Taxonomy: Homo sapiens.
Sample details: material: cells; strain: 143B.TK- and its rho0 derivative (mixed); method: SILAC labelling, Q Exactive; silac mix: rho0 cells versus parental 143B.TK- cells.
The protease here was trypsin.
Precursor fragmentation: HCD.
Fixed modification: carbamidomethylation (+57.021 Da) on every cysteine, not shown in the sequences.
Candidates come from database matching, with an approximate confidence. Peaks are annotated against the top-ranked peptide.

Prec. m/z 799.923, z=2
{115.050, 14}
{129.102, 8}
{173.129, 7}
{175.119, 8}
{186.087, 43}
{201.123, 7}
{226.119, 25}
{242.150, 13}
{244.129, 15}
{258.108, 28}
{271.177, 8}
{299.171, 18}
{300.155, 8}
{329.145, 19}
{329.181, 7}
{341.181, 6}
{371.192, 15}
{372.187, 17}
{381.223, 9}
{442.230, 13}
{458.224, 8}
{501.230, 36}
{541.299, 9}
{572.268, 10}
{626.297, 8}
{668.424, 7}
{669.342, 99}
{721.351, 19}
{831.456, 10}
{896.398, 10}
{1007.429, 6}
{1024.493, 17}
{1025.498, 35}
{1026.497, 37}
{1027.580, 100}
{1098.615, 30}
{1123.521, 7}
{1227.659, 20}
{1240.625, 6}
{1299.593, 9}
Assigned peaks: y1 +R (175.12); y7 (831.46); y9 +PV (1027.58); y10 +A (1098.62); y11 +E (1227.66); b2 +[Carbamyl]-SI (244.13); b3 +Q (372.19); b4 +E (501.23); b5 +A (572.27); y2-NH3 (271.18); y10-NH3++ (541.30); b2-H2O (226.12); int. QEA (329.15); int. IQE (371.19); int. IQEA (442.23)
Rank 1: [Carbamyl]-SIQEAPVSEDLVIR
Estimated confidence: high
Other possibilities: -
Calculated monoisotopic mass: 1597.8312 Da
Explained intensity: 43%
Bond coverage: 6 of 13
Protein's organism: Homo sapiens
Stretches of unproven order: S1-I2, P6-V7, S8-I13